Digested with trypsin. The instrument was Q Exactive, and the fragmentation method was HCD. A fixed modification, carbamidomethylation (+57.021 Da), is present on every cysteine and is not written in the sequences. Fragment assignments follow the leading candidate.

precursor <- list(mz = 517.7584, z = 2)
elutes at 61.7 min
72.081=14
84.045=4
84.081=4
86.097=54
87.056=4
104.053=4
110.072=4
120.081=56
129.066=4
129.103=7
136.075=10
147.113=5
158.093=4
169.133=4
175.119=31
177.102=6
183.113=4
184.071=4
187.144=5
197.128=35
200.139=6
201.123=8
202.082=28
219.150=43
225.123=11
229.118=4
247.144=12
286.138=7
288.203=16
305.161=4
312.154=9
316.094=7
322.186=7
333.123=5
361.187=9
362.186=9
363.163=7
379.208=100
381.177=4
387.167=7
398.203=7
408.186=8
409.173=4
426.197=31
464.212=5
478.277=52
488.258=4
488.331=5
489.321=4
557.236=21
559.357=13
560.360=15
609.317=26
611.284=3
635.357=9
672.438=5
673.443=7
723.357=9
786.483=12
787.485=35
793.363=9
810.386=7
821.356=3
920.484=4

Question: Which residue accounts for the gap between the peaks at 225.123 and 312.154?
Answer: Delta = 87.031; match: serine (S) (residue mass 87.032).

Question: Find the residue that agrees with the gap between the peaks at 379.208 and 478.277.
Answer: For a gap of 99.069, the match is valine (V), with residue mass 99.068.

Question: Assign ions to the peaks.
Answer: 175.119 (y1), 322.186 (y2), 379.208 (y3), 478.277 (y4), 609.317 (y5), 305.161 (y5++), 723.357 (y6), 362.186 (y6++), 810.386 (y7), 225.123 (b2), 312.154 (b3), 426.197 (b4), 557.236 (b5), 158.093 (y1-NH3), 793.363 (y7-NH3), 408.186 (b4-H2O), 409.173 (b4-NH3), 84.045 (a1), 197.128 (a2), 398.203 (a4), 183.113 (internal IS-H2O), 184.071 (internal SN-H2O), 201.123 (internal IS), 202.082 (internal SN), 333.123 (internal SNM), 72.081 (immonium V), 86.097 (immonium L/I), 87.056 (immonium N), 104.053 (immonium M), 120.081 (immonium F)

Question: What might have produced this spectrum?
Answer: {"[Gln->pyro-Glu]-QISNMVGFR": 0.99}
Probably co-isolated: FVNLASLIR, charge 2, m/z 516.81; its peaks: 247.144 (b2), 288.203 (y2), 361.187 (b3), 559.357 (y5), 672.438 (y6), 786.483 (y7)